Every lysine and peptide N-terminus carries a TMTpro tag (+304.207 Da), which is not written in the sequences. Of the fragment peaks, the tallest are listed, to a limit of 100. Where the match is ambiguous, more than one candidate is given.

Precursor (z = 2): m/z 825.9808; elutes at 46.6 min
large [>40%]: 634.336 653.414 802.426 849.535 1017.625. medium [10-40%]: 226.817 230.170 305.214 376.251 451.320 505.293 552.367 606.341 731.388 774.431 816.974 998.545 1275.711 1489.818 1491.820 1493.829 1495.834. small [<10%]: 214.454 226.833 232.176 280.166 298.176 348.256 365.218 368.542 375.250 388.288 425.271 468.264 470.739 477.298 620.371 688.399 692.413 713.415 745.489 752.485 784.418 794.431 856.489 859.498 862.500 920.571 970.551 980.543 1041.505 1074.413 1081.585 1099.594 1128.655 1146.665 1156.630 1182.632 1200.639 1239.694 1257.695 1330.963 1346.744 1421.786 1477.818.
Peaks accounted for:
internal-PVT-H2O	280.166
internal-PVT	298.176
cleaved tag	305.214
a1	348.256
internal-PAPV	365.218
b1	376.251
y5(2+)	425.271
y1	451.320
a2	477.298
b2	505.293
y2	552.367
a3	606.341
b3	634.336
y3	653.414
b4	731.388
y4	752.485
a5	774.431
b5-H2O	784.418
b5	802.426
precursor-H2O(2+)	816.974
y5	849.535
y6	920.571
a7	970.551
b7-H2O	980.543
b7	998.545
y7	1017.625
b8-H2O	1081.585
b8	1099.594
y8-H2O	1128.655
y8	1146.665
b9-H2O	1182.632
b9	1200.639
y9-H2O	1257.695
y9	1275.711
Call: AEEPAPVTTK
Reliability: almost certain, 99%
Modifications: only the fixed ones
Chemical formula: C61[13C]14H125N13[15N]4O23
Monoisotopic mass: 1649.9485 Da
Precursor mass error: -0.9 ppm
Cleavages seen: 9 of 9
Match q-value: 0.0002
Observed mass: 1649.947 Da

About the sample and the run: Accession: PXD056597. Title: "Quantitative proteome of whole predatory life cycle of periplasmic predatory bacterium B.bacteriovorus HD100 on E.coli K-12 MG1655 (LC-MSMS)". The sample originates from Bdellovibrio bacteriovorus HD100. Conditions of this sample: strain: HD100 and K-12 MG1655; material: cell pellet; genotype: wild type; medium: Ca/HEPES buffer. Proteolysis: trypsin. Mass spectrometer used: Orbitrap Fusion Lumos.